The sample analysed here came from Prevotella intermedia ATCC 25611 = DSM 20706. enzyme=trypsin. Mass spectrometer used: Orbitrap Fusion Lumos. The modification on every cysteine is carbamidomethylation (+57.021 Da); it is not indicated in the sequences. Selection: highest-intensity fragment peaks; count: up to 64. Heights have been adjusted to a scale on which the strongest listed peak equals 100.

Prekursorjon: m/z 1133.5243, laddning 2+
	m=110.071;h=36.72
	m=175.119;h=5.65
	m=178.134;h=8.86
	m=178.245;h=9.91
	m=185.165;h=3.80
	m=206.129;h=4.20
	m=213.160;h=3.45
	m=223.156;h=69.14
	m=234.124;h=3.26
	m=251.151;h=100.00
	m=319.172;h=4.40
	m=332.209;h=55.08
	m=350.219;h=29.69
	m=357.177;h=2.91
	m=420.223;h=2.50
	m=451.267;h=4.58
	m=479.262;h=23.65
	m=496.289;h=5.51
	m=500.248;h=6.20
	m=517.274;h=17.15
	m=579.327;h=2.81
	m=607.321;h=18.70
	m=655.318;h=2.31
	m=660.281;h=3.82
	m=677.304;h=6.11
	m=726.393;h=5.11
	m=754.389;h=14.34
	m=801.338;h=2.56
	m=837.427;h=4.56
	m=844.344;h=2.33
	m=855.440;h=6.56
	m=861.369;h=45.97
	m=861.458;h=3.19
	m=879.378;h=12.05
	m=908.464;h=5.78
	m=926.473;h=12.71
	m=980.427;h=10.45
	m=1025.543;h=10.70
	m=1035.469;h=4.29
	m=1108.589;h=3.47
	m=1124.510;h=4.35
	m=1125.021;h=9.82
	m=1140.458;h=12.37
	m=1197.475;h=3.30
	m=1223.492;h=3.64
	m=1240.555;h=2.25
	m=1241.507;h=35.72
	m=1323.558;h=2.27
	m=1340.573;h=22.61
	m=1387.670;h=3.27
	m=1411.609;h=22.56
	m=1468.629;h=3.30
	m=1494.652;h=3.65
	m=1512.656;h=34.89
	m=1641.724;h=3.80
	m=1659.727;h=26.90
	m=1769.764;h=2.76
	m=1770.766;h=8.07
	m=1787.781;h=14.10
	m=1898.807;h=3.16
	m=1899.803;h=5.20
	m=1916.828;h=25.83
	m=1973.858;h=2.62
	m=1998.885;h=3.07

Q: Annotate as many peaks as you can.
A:
  175.12 y1
  319.17 y3
  420.22 y4
  517.27 y5
  677.30 y6
  879.38 y7
  980.43 y8
  1140.46 y9
  1241.51 y10
  1340.57 y11
  1411.61 y12
  1512.66 y13
  1659.73 y14
  1787.78 y15
  1916.83 y16
  251.15 b2
  350.22 b3
  479.26 b4
  607.32 b5
  754.39 b6
  855.44 b7
  926.47 b8
  1025.54 b9
  1387.67 b12
  500.25 y5-NH3
  660.28 y6-NH3
  861.37 y7-H2O
  1223.49 y10-H2O
  1323.56 y11-NH3
  1494.65 y13-H2O
  1641.72 y14-H2O
  1769.76 y15-H2O
  1770.77 y15-NH3
  1898.81 y16-H2O
  1899.80 y16-NH3
  1998.89 y17-NH3
  332.21 b3-H2O
  837.43 b7-H2O
  908.46 b8-H2O
  1108.59 b10-H2O
  223.16 a2
  451.27 a4
  579.33 a5
  726.39 a6
  1124.51 precursor-H2O++
  1125.02 precursor-NH3++
  185.17 int(LV-CO)
  213.16 int(LV)
  357.18 int(VEQ)
  110.07 immonium H

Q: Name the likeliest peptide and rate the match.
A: HLVEQFTAVTCTW[+15.9949]CPTGSR (prob. 90%)

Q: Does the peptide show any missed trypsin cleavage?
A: Missed cleavages: none.

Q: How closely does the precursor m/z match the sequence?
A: Since the calculated m/z is 1133.5226, the error works out to +1.5 ppm.

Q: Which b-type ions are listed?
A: b2, b3, b4, b5, b6, b7, b8, b9 and b12.